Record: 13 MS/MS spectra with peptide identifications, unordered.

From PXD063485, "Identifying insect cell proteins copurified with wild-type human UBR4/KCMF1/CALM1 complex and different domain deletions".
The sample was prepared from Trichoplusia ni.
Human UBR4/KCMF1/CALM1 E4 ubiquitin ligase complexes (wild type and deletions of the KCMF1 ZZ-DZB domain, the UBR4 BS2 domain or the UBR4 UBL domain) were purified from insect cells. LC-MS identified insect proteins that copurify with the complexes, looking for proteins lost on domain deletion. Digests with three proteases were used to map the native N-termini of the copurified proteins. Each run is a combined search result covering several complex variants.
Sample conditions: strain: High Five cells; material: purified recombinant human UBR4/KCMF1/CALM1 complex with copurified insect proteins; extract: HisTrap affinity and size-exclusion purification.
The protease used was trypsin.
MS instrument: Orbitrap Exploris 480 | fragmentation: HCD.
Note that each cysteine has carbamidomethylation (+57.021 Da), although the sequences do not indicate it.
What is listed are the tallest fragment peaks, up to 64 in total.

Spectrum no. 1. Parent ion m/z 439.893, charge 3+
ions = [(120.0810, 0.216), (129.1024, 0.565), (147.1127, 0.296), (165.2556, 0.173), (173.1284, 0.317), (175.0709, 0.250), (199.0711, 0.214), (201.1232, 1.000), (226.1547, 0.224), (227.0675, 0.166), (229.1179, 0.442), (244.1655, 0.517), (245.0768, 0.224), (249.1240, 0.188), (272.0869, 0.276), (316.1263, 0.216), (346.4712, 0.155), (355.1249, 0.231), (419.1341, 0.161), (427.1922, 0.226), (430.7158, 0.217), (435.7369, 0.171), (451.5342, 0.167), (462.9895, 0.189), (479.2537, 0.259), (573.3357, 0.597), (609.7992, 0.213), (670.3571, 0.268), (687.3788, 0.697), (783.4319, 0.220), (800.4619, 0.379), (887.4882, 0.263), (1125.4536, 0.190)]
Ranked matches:
1. VEDSSLNSNKPK (confidence 99%)
Taxon: Trichoplusia ni | Measured neutral mass: 1316.657 Da
Annotation: 129.10 [y(1)-H2O] | 147.11 [y(1)] | 175.07 [internal-SS] | 201.12 [a(2)] | 226.15 [y(2)-H2O] | 227.07 [internal-ED-H2O] | 229.12 [b(2)] | 244.17 [y(2)] | 245.08 [internal-ED] | 316.13 [internal-NSN] | 435.74 [y(8)-NH3^2] | 479.25 [y(9)-NH3^2] | 573.34 [y(5)] | 609.80 [y(11)^2] | 670.36 [y(6)-NH3] | 687.38 [y(6)] | 783.43 [y(7)-NH3] | 800.46 [y(7)] | 887.49 [y(8)]

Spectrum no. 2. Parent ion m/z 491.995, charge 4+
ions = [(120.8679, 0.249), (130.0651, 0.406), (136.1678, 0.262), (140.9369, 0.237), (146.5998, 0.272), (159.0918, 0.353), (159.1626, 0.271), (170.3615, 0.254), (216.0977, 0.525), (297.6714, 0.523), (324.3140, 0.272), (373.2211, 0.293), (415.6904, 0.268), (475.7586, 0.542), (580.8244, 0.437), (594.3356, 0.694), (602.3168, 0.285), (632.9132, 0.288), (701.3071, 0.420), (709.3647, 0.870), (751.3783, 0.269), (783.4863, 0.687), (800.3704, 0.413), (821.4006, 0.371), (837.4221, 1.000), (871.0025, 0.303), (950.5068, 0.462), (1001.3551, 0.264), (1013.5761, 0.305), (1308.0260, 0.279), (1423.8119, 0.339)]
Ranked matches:
1. SQNERDWVLQDFRSGK (confidence 90%)
Taxon: Trichoplusia ni | Measured neutral mass: 1963.951 Da
Annotation: 159.09 [W immonium] | 216.10 [b(2)] | 297.67 [y(5)^2] | 475.76 [y(8)^2] | 594.34 [y(5)] | 709.36 [y(6)] | 837.42 [y(7)] | 950.51 [y(8)]

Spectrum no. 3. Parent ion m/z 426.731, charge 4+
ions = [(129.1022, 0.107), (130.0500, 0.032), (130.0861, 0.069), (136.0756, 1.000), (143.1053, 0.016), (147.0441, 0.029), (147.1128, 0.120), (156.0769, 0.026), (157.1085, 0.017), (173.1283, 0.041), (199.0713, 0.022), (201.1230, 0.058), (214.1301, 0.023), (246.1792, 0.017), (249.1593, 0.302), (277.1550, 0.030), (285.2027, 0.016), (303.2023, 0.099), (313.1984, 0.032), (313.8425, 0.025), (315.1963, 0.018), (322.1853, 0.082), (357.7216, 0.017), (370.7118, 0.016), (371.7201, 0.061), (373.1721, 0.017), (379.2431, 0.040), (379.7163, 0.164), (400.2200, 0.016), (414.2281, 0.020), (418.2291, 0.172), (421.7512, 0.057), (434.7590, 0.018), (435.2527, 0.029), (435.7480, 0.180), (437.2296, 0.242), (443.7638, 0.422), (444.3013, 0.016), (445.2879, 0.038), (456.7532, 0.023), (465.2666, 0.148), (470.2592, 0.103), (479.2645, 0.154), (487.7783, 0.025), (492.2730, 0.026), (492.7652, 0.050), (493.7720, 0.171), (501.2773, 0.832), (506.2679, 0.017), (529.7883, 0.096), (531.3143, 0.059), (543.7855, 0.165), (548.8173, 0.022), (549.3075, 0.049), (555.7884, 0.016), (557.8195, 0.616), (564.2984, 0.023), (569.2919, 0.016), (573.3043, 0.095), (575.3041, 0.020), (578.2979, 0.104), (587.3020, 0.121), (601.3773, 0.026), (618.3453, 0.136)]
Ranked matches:
1. RGVSSRVQSESLDGVK (confidence 99%)
Taxon: Trichoplusia ni | Measured neutral mass: 1702.895 Da
Annotation: 129.10 [y(1)-H2O] | 130.09 [y(1)-NH3] | 147.11 [y(1)] | 214.13 [b(2)] | 246.18 [y(2)] | 285.20 [a(3)] | 303.20 [y(3)] | 313.20 [b(3)] | 322.19 [b(6)^2] | 371.72 [b(7)^2] | 373.17 [internal-SLDG] | 400.22 [y(4)-H2O] | 418.23 [y(4)] | 435.75 [b(8)^2] | 470.26 [b(9)-H2O^2] | 479.26 [b(9)^2] | 531.31 [y(5)] | 543.79 [b(10)^2] | 578.30 [b(11)-H2O^2] | 587.30 [b(11)^2] | 618.35 [y(6)]

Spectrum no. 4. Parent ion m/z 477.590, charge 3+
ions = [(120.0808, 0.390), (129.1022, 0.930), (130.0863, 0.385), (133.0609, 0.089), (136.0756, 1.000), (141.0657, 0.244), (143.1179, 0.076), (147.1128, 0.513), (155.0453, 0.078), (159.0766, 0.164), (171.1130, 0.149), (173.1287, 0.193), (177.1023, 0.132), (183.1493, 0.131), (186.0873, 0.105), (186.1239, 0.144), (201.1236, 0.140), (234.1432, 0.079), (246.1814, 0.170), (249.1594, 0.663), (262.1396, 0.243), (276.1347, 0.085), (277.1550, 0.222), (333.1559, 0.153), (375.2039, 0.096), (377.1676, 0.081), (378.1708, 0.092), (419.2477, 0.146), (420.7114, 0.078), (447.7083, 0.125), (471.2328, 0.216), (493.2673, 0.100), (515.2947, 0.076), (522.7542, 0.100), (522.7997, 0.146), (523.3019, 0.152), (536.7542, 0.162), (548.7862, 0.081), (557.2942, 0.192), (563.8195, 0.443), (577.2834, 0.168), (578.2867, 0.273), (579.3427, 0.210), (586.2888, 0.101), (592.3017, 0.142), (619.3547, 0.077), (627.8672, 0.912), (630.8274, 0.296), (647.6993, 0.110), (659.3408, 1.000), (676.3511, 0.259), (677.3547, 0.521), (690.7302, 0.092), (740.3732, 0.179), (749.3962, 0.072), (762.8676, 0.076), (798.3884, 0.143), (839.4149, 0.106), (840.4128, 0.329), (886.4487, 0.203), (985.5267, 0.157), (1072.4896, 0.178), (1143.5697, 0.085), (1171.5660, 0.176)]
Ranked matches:
1. IGFQVHRDTMVK (confidence 99%)
Taxon: Trichoplusia ni | Measured neutral mass: 1429.748 Da
Annotation: 120.08 [F immonium] | 129.10 [y(1)-H2O] | 130.09 [y(1)-NH3] | 143.12 [a(2)] | 147.11 [y(1)] | 171.11 [b(2)] | 246.18 [y(2)] | 333.16 [internal-GFQ] | 375.20 [y(6)^2] | 493.27 [y(8)^2] | 548.79 [y(9)-NH3^2] | 557.29 [y(9)^2] | 630.83 [y(10)^2] | 659.34 [y(11)^2] | 749.40 [y(6)] | 886.45 [y(7)] | 985.53 [y(8)]

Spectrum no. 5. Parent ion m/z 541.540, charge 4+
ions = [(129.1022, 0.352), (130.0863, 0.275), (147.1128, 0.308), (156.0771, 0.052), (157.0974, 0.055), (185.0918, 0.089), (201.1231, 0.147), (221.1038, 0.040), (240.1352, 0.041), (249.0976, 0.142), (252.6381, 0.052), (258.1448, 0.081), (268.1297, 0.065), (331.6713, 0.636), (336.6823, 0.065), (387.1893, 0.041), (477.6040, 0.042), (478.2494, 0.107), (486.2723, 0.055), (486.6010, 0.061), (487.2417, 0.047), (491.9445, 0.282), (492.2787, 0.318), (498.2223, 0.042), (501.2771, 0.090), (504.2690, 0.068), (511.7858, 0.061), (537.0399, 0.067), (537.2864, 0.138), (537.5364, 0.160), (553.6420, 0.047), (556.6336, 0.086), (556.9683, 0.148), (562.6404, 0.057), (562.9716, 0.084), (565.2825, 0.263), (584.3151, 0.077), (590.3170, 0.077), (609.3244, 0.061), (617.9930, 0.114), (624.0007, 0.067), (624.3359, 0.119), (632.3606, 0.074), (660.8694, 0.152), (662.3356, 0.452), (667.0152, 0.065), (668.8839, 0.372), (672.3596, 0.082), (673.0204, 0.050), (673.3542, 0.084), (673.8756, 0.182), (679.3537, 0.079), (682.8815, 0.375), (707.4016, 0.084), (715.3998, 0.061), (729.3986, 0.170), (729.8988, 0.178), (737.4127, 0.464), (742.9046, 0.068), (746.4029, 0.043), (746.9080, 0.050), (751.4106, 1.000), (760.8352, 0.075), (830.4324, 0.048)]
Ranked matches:
1. [Gln->pyro-Glu]-QHVRPAPPRLQTHPSTTEK (confidence 99%)
Taxon: Trichoplusia ni | Measured neutral mass: 2162.131 Da
Annotation: 129.10 [y(1)-H2O] | 130.09 [y(1)-NH3] | 147.11 [y(1)] | 157.10 [internal-PS-CO] | 185.09 [internal-PS] | 221.10 [a(2)] | 249.10 [b(2)] | 252.64 [b(4)^2] | 258.14 [y(2)-H2O] | 331.67 [y(6)^2] | 336.68 [b(6)^2] | 387.19 [internal-PSTT] | 478.25 [y(4)] | 487.24 [b(4)-NH3] | 501.28 [b(13)^3] | 504.27 [b(4)] | 511.79 [b(9)^2] | 537.04 [precursor-H2O^4] | 537.29 [precursor-NH3^4] | 537.54 [precursor-NH3^4 13C] | 562.64 [b(15)^3] | 562.97 [b(15)^3 13C] | 565.28 [y(5)] | 632.36 [b(11)^2] | 662.34 [y(6)] | 672.36 [b(6)] | 673.02 [b(18)^3] | 673.35 [b(18)^3 13C] | 673.88 [b(12)-H2O^2] | 682.88 [b(12)^2] | 742.90 [b(13)-NH3^2] | 746.40 [y(13)^2] | 746.91 [y(13)^2 13C] | 751.41 [b(13)^2]

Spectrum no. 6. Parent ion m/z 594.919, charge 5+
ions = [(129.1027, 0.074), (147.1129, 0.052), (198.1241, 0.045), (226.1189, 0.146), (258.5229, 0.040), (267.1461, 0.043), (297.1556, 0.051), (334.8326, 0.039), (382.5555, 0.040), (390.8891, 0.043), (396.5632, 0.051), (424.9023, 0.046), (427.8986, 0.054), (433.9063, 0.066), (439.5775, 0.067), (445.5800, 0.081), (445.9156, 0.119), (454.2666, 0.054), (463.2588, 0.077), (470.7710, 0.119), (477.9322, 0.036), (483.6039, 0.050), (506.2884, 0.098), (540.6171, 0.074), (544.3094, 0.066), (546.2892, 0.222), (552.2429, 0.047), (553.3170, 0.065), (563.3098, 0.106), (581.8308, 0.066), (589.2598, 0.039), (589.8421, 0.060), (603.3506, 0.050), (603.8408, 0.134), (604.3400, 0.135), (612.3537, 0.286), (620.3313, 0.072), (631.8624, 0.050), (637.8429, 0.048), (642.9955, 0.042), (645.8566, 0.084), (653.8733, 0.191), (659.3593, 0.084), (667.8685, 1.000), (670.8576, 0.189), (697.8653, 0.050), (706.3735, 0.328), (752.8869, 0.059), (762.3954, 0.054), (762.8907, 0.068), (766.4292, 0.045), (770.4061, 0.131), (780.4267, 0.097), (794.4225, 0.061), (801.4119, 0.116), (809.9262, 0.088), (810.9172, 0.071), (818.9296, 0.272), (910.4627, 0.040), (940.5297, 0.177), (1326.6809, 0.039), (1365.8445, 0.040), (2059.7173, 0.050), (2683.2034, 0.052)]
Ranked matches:
1. SGARRKPPGPTTQPQATNNAPANRQNIK (confidence 90%)
Taxon: Trichoplusia ni | Measured neutral mass: 2969.559 Da
Annotation: 129.10 [y(1)-H2O] | 147.11 [y(1)] | 198.12 [internal-QP-CO] | 226.12 [internal-QP] | 297.16 [internal-PQA] | 445.58 [b(13)^3] | 445.92 [b(13)^3 13C] | 454.27 [b(9)^2] | 470.77 [y(8)^2] | 477.93 [b(14)^3] | 506.29 [y(9)^2] | 544.31 [b(11)-H2O^2] | 546.29 [y(15)^3] | 553.32 [b(11)^2] | 563.31 [y(10)^2] | 603.84 [b(12)^2] | 604.34 [b(12)^2 13C] | 620.33 [y(11)^2] | 659.36 [b(13)-NH3^2] | 667.87 [b(13)^2] | 670.86 [y(12)^2] | 697.87 [y(13)-NH3^2] | 706.37 [y(13)^2] | 770.41 [y(14)^2] | 780.43 [b(15)^2] | 809.93 [y(15)-H2O^2] | 818.93 [y(15)^2] | 940.53 [y(8)]

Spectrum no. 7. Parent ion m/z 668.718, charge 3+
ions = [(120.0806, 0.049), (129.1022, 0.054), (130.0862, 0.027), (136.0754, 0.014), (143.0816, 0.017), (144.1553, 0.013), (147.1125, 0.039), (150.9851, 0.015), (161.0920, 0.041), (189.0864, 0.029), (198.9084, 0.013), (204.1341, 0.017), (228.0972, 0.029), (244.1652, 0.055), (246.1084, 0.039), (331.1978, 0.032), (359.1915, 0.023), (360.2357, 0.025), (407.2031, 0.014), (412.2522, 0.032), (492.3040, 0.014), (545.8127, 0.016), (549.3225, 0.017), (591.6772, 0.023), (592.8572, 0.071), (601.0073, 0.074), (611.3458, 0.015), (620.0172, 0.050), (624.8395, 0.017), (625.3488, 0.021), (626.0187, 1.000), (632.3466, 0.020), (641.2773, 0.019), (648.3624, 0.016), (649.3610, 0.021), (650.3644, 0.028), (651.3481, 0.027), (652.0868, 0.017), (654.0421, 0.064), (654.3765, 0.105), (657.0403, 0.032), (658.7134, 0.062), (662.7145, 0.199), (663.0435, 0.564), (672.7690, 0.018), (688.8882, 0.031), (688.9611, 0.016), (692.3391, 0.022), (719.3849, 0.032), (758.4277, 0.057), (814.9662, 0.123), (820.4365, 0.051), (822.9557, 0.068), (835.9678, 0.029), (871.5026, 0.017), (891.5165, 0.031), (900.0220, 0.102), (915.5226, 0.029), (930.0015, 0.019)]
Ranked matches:
1. STGIIRLSSIRTVMERGK (confidence 99%)
Taxon: Trichoplusia ni | Measured neutral mass: 2003.132 Da
Annotation: 129.10 [y(1)-H2O] | 130.09 [y(1)-NH3] | 147.11 [y(1)] | 161.09 [a(2)] | 189.09 [b(2)] | 204.13 [y(2)] | 228.10 [b(3)-H2O] | 246.11 [b(3)] | 331.20 [a(4)] | 359.19 [b(4)] | 360.24 [y(3)] | 592.86 [b(11)^2] | 611.35 [b(6)-NH3] | 632.35 [y(11)^2] | 662.71 [precursor-H2O^3] | 663.04 [precursor-NH3^3] | 688.89 [y(12)^2] | 719.38 [y(6)] | 814.97 [y(14)-NH3^2] | 820.44 [y(7)] | 822.96 [b(15)^2] | 871.50 [y(15)-NH3^2] | 900.02 [y(16)-NH3^2] | 915.52 [b(9)]

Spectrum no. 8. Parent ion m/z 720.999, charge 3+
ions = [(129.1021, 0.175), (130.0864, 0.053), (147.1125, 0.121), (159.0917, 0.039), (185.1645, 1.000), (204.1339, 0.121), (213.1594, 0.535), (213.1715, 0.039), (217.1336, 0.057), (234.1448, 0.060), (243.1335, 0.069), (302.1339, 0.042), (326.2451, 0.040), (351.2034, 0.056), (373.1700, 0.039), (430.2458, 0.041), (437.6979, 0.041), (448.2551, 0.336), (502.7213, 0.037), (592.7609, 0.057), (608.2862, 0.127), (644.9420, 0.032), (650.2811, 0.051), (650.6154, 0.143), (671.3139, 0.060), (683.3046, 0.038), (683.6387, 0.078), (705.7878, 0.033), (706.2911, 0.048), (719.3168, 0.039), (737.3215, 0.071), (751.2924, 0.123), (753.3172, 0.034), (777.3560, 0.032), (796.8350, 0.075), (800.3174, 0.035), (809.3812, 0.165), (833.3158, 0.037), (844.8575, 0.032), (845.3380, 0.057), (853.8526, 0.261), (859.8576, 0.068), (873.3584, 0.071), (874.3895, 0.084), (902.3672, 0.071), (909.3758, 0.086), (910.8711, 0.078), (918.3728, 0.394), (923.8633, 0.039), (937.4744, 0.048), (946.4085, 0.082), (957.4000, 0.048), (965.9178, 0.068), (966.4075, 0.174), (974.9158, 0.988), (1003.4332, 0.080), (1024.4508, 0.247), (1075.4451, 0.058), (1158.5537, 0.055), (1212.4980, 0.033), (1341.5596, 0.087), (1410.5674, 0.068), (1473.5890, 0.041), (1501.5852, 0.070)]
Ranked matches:
1. IVLENSCRADEHECPFGK (confidence 99%)
Taxon: Trichoplusia ni | Measured neutral mass: 2159.975 Da
Annotation: 129.10 [y(1)-H2O] | 130.09 [y(1)-NH3] | 147.11 [y(1)] | 185.16 [a(2)] | 204.13 [y(2)] | 213.16 [b(2)] | 243.13 [internal-LE] | 326.25 [b(3)] | 351.20 [y(3)] | 430.25 [y(4)-H2O] | 437.70 [y(7)^2] | 448.26 [y(4)] | 608.29 [y(5)] | 650.28 [y(16)^3] | 683.30 [y(17)^3] | 683.64 [y(17)^3 13C] | 719.32 [y(6)-H2O] | 737.32 [y(6)] | 753.32 [y(12)^2] | 777.36 [b(13)^2] | 796.84 [y(13)^2] | 844.86 [y(14)-H2O^2] | 845.34 [y(14)-NH3^2] | 853.85 [y(14)^2] | 874.39 [y(7)] | 909.38 [y(15)-H2O^2] | 918.37 [y(15)^2] | 965.92 [y(16)-H2O^2] | 966.41 [y(16)-NH3^2] | 974.92 [y(16)^2] | 1003.43 [y(8)] | 1024.45 [y(17)^2] | 1158.55 [b(10)]

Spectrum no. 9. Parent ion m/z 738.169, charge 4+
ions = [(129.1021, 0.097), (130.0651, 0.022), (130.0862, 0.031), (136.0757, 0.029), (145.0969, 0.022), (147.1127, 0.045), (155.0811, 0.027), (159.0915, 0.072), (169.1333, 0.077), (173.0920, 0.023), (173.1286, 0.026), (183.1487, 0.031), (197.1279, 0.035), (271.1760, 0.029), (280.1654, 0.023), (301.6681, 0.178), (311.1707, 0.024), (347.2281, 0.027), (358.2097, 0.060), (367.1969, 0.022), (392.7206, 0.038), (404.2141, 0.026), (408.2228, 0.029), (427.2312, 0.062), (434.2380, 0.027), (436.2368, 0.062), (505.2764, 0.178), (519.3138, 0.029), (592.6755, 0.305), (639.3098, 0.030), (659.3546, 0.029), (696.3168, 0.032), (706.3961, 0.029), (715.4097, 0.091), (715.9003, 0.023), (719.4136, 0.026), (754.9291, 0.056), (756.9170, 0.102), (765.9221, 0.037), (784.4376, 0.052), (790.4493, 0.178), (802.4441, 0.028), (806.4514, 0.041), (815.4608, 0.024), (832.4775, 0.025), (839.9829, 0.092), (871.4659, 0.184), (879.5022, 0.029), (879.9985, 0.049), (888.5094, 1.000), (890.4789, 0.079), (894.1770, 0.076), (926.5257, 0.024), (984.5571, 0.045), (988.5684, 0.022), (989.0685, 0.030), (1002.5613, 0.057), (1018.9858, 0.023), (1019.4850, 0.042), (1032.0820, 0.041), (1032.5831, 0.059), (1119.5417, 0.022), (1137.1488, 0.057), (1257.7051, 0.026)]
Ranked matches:
1. ATPPPAAAPISSIPVAAIRHAQAIETATVK (confidence 99%)
Taxon: Trichoplusia ni | Measured neutral mass: 2948.647 Da
Annotation: 129.10 [y(1)-H2O] | 130.09 [y(1)-NH3] | 145.10 [a(2)] | 147.11 [y(1)] | 155.08 [b(2)-H2O] | 169.13 [internal-PV-CO] | 173.09 [b(2)] | 197.13 [internal-PV] | 311.17 [internal-PAAA] | 347.23 [y(3)] | 367.20 [b(4)] | 408.22 [internal-PPAAA] | 434.24 [internal-PPPAA] | 505.28 [internal-PPPAAA] | 519.31 [y(5)] | 592.68 [y(17)^3] | 659.35 [b(8)-H2O] | 719.41 [y(13)^2] | 754.93 [y(14)^2] | 790.45 [y(15)^2] | 832.48 [y(8)] | 839.98 [y(16)^2] | 879.50 [y(17)-H2O^2] | 880.00 [y(17)-NH3^2] | 888.51 [y(17)^2] | 894.18 [y(27)^3] | 926.53 [y(28)^3] | 988.57 [y(19)^2] | 989.07 [y(19)^2 13C] | 1032.08 [y(20)^2] | 1032.58 [y(20)^2 13C] | 1137.15 [y(22)^2] | 1257.71 [b(26)-H2O^2]

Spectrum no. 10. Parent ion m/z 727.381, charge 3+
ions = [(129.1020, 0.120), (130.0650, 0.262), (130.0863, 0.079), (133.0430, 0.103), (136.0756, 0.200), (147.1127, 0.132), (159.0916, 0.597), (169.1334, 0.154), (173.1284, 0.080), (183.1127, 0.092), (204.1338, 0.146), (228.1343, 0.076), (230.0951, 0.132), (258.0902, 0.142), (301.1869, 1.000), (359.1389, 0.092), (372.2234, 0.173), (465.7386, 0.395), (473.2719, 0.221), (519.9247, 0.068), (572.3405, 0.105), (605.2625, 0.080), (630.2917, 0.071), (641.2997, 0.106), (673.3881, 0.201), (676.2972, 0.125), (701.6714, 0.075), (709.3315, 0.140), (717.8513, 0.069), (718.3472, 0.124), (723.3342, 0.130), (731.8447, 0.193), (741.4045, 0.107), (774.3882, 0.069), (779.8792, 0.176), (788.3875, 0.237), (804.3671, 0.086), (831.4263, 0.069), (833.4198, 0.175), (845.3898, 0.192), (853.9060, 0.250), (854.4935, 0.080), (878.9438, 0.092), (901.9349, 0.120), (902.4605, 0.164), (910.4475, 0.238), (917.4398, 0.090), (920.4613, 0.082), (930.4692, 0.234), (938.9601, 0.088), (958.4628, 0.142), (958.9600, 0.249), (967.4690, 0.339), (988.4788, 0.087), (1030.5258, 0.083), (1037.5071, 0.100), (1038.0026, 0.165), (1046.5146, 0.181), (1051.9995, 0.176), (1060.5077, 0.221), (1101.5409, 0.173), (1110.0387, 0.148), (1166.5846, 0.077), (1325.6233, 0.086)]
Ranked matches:
1. LNPVTTDDDLEIIFSRFGK (confidence 90%)
Taxon: Trichoplusia ni | Measured neutral mass: 2179.121 Da
Annotation: 129.10 [y(1)-H2O] | 130.09 [y(1)-NH3] | 147.11 [y(1)] | 204.13 [y(2)] | 228.13 [b(2)] | 741.40 [y(6)] | 854.49 [y(7)] | 878.94 [y(15)^2]

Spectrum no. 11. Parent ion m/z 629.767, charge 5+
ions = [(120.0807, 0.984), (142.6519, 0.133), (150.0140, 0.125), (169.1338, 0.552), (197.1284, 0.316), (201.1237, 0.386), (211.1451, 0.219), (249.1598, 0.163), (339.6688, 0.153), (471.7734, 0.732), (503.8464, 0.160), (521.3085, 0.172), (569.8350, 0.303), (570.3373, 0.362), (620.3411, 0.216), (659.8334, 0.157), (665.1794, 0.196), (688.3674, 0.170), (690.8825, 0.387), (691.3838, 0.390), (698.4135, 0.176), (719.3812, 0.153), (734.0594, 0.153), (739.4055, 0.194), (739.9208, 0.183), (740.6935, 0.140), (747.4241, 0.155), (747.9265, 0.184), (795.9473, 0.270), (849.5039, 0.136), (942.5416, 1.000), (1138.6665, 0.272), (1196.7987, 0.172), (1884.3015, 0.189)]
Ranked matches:
1. LYVDRKYETVILPIFGVPVPFHISTIK (confidence 90%)
Taxon: Trichoplusia ni | Measured neutral mass: 3143.799 Da
Annotation: 120.08 [F immonium] | 169.13 [internal-VP-CO] | 197.13 [internal-VP] | 201.12 [internal-TV] | 211.15 [internal-LP] | 249.16 [a(2)] | 471.77 [y(8)^2] | 521.31 [y(9)^2] | 569.84 [y(10)^2] | 570.34 [y(10)^2 13C] | 690.88 [b(11)^2] | 691.38 [b(11)^2 13C] | 698.41 [y(6)] | 747.42 [b(12)^2] | 747.93 [b(12)^2 13C] | 795.95 [b(13)^2] | 942.54 [y(8)] | 1138.67 [y(10)]

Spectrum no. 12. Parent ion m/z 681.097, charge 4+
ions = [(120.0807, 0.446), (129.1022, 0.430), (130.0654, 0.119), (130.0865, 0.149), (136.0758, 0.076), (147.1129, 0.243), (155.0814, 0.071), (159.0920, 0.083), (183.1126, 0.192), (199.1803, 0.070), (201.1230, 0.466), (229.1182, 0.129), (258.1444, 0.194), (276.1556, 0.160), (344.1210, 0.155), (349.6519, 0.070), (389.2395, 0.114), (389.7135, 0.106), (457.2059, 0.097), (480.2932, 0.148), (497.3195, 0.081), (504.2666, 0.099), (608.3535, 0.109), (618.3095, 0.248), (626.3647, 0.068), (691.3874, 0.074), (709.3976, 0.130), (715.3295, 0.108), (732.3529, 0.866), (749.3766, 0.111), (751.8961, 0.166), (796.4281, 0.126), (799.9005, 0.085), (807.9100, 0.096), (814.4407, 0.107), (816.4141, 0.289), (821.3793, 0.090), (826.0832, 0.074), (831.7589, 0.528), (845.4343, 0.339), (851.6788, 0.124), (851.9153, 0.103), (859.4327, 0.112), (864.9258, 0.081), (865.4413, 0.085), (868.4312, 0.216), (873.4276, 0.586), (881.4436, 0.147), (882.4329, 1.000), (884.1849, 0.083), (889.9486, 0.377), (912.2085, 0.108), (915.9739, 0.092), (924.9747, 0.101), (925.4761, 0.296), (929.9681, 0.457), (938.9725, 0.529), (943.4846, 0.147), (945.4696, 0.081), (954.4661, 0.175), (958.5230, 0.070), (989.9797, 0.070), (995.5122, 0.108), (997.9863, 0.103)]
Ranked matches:
1. EVLRQTSEFESRATELLNNDLEK (confidence 99%)
Taxon: Trichoplusia ni | Measured neutral mass: 2720.359 Da
Annotation: 120.08 [F immonium] | 129.10 [y(1)-H2O] | 130.09 [y(1)-NH3] | 147.11 [y(1)] | 201.12 [a(2)] | 229.12 [b(2)] | 258.14 [y(2)-H2O] | 276.16 [y(2)] | 344.12 [internal-NND] | 389.24 [y(3)] | 457.21 [internal-LNND] | 480.29 [b(4)-H2O] | 497.32 [internal-VLRQ] | 504.27 [y(4)] | 608.35 [b(5)-H2O] | 618.31 [y(5)] | 626.36 [b(5)] | 709.40 [b(6)-H2O] | 715.33 [y(6)-NH3] | 732.35 [y(6)] | 751.90 [y(13)^2] | 796.43 [b(7)-H2O] | 807.91 [y(14)-NH3^2] | 814.44 [b(7)] | 816.41 [y(14)^2] | 831.76 [y(21)^3] | 845.43 [y(7)] | 873.43 [b(15)-H2O^2] | 881.44 [y(15)-NH3^2] | 882.43 [b(15)^2] | 889.95 [y(15)^2] | 925.48 [b(8)-H2O] | 929.97 [b(16)-H2O^2] | 938.97 [b(16)^2] | 943.48 [b(8)] | 945.47 [y(16)-H2O^2] | 954.47 [y(16)^2] | 958.52 [y(8)] | 995.51 [b(17)^2] | 997.99 [y(17)^2]

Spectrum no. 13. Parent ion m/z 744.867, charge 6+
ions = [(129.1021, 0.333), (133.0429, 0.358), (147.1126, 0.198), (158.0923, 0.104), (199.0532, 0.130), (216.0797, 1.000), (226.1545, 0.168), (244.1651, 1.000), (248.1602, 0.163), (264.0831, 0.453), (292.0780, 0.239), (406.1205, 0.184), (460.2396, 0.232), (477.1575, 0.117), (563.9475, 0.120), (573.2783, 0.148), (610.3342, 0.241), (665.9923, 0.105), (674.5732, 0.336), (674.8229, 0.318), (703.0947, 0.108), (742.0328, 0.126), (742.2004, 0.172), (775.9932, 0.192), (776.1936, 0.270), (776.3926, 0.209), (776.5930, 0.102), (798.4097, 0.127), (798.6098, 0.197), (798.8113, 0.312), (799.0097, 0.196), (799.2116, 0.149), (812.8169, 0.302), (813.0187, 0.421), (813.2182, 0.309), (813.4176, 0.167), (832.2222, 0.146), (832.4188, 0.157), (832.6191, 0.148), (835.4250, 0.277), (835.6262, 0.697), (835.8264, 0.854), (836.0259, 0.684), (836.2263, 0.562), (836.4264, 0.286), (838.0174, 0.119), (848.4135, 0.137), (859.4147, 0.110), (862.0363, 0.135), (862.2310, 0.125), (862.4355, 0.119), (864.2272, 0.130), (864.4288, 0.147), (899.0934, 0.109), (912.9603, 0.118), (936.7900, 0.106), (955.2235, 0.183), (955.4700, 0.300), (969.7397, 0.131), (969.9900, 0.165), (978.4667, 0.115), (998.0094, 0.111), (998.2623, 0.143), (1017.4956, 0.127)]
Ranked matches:
1. CMNALQQVTARQGRPILICEEGDKETMDFASRCLQIPK (confidence 90%)
Taxon: Trichoplusia ni | Measured neutral mass: 4463.158 Da
Annotation: 129.10 [y(1)-H2O] | 133.04 [a(1)] | 147.11 [y(1)] | 226.15 [y(2)-H2O] | 244.17 [y(2)] | 264.08 [a(2)] | 292.08 [b(2)] | 406.12 [b(3)] | 477.16 [b(4)] | 610.33 [y(10)^2] | 665.99 [y(17)^3] | 742.03 [precursor-NH3^6] | 742.20 [precursor-NH3^6 13C] | 848.41 [y(14)^2] | 912.96 [b(16)^2]